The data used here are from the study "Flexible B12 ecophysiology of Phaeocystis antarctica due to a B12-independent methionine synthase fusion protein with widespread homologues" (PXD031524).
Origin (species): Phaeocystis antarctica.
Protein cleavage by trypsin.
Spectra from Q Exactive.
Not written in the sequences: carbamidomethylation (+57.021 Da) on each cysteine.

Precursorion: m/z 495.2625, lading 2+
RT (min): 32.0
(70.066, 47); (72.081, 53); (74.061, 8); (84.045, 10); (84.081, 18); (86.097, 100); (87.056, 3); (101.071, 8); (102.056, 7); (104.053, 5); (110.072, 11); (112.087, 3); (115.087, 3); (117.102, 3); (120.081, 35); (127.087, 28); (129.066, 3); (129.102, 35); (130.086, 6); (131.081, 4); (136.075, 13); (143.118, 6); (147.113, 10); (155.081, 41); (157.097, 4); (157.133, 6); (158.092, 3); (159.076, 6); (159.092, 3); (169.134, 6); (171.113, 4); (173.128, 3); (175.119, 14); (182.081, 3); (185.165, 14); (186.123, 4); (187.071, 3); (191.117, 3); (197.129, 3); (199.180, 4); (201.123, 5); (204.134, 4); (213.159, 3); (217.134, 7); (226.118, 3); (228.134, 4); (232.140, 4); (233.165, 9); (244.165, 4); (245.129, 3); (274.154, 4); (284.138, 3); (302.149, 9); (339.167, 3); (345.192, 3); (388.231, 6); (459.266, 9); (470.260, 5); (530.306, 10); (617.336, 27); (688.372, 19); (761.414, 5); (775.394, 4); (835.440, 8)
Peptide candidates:
  GPFASAAGVGR (confidence 99%)
Monoisotopic mass: 988.5090 Da | Mass error: +1.4 ppm | Intensity explained: 56% | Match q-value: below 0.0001 | Precursor neutral mass: 988.510 Da | Order not shown by the fragments: G1-P2, G8-V9
Fragment matches: 70.066 [imm P], 72.081 [imm V], 101.071 [AG-CO internal], 112.087 [imm R-NH3], 120.081 [imm F], 127.087 [a2], 129.066 [AG internal], 129.102 [GV-CO internal], 131.081 [AS-CO internal], 155.081 [b2], 157.097 [GV internal], 158.092 [y1-NH3], 159.076 [AS internal], 175.119 [y1], 217.134 [PF-CO internal], 228.134 [AGV internal], 232.140 [y2], 245.129 [PF internal], 274.154 [a3], 284.138 [b3-H2O], 302.149 [b3], 388.231 [y4], 459.266 [y5], 530.306 [y6], 617.336 [y7], 688.372 [y8], 835.440 [y9]